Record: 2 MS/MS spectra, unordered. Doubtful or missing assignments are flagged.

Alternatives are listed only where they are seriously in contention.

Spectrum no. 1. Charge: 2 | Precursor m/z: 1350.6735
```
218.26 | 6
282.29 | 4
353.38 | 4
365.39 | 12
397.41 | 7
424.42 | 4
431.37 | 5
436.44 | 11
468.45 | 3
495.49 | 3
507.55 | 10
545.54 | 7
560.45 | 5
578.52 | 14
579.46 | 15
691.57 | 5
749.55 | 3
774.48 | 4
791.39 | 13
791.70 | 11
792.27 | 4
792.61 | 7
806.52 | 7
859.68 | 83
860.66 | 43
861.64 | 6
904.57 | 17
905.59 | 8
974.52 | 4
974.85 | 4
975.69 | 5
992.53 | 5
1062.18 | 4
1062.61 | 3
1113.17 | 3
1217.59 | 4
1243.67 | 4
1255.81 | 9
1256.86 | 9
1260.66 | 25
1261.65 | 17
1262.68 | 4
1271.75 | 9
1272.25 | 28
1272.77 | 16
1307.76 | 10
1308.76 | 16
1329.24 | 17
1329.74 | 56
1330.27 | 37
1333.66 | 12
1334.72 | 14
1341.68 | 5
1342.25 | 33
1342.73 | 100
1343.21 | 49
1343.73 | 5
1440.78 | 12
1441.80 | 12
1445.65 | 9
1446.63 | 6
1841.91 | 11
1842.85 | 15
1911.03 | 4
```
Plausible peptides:
1. [Carbamyl]-DYTRPDLPSGDGQPALDPAIAAAFAK [80%]
2. another sequence or form [20%]
Fragment assignments: y2 +AK (218.26), y3 +F (365.39), y4 +A (436.44), y5 +A (507.55), y6 +A (578.52), y7 +I (691.57), y9 +PA (859.68), y10 +D (974.85), y13 +PAL (1255.81), y15 +GQ (1440.78), y25++ (1271.75), b4 (579.46), b6 +PD (791.39), b7 +L (904.57), b11 (1260.66), b13 +GQ (1445.65), b17 (1841.91), y6-H2O (560.45), b6-NH3 (774.48), b11-NH3 (1243.67), a18 (1911.03), prec-H2O++ (1341.68), y9 isotope (860.66), b7 isotope (905.59), y13 isotope (1256.86), b11 isotope (1261.65), y15 isotope (1441.80), b13 isotope (1446.63), b17 isotope (1842.85)

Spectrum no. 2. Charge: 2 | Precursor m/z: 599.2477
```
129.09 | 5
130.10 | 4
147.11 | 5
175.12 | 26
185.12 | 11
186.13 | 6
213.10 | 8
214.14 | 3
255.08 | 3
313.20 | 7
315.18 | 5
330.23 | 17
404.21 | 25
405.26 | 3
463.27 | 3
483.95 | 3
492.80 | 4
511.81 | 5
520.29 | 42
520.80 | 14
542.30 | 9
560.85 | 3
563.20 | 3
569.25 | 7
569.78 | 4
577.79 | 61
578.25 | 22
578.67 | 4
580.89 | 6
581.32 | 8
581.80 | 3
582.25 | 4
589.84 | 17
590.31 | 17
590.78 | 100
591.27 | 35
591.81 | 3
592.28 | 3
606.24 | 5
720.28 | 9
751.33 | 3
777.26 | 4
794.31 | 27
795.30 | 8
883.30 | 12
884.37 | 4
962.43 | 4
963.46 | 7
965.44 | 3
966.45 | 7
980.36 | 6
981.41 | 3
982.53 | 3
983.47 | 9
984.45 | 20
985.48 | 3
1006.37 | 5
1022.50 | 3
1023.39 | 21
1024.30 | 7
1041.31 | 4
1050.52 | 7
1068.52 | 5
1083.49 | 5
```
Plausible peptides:
1. [Carbamyl]-DRYNSDNDR [65%]
2. another sequence or form [35%]
Fragment assignments: y1 +R (175.12), y3 +ND (404.21), y5 +SD (606.24), y6 +N (720.28), y7 +Y (883.30), y8++ +R (520.29), b2 +[Carbamyl]-DR (315.18), b4 +YN (592.28), b6 +SD (794.31), b8 +ND (1023.39), y8-NH3 (1022.50), b6-NH3 (777.26), b8-NH3 (1006.37), prec-H2O++ (590.31), y3 isotope (405.26), b6 isotope (795.30), y7 isotope (884.37), b8 isotope (1024.30)

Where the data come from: Sample organism: Homo sapiens. The peptides come from proteins digested with trypsin. Acquired on Orbitrap Fusion Lumos with HCD. Fragment masses are of low resolution, good to about 0.5 m/z.